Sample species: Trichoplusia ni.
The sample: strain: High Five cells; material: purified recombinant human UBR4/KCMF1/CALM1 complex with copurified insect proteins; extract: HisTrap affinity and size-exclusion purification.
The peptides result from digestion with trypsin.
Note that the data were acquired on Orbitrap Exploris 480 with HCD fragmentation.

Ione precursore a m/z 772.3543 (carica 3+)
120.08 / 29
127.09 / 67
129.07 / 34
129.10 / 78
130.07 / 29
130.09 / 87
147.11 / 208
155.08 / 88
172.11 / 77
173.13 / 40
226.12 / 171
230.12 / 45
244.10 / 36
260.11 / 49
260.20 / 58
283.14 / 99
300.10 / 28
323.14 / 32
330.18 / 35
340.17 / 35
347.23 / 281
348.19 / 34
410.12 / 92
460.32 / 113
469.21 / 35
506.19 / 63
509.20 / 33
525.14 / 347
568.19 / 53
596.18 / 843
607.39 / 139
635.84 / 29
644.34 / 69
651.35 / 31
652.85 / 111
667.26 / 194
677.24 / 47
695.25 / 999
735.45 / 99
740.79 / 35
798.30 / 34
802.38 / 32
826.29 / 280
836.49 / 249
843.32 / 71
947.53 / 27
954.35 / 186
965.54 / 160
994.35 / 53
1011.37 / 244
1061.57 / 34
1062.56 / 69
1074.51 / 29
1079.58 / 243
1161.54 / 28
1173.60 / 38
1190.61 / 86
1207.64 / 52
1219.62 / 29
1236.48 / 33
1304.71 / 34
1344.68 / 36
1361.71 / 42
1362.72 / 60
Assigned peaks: 120.08 = immonium F | 127.09 = int. GP-CO | 129.10 = y1-H2O | 130.09 = y1-NH3 | 147.11 = y1 | 155.08 = int. GP | 226.12 = int. PQ | 230.12 = int. TQ | 244.10 = int. NE | 260.11 = int. MQ | 260.20 = y2 | 283.14 = int. QGP | 330.18 = int. FLS-H2O | 340.17 = int. PQN | 347.23 = y3 | 348.19 = int. FLS | 410.12 = b3 | 460.32 = y4 | 469.21 = int. PQNE | 506.19 = b9++ | 525.14 = b4 | 568.19 = a5 | 596.18 = b5 | 607.39 = y5 | 644.34 = y11-NH3++ | 652.85 = y11++ | 667.26 = b12-NH3++ | 677.24 = b6-H2O | 695.25 = b6 | 735.45 = y6 | 798.30 = a7 | 826.29 = b7 | 836.49 = y7 | 947.53 = y8-H2O | 954.35 = b8 | 965.54 = y8 | 994.35 = b9-NH3 | 1011.37 = b9 | 1061.57 = y9-H2O | 1062.56 = y9-NH3 | 1079.58 = y9 | 1190.61 = y10-NH3 | 1207.64 = y10 | 1236.48 = b11 | 1361.71 = y12 | 1362.72 = y12 isotope
Candidates:
#1 C[Pyro-carbamidomethyl]EHDAVMQGPQNETQFLSIK (likely)
Observed mass: 2314.041 Da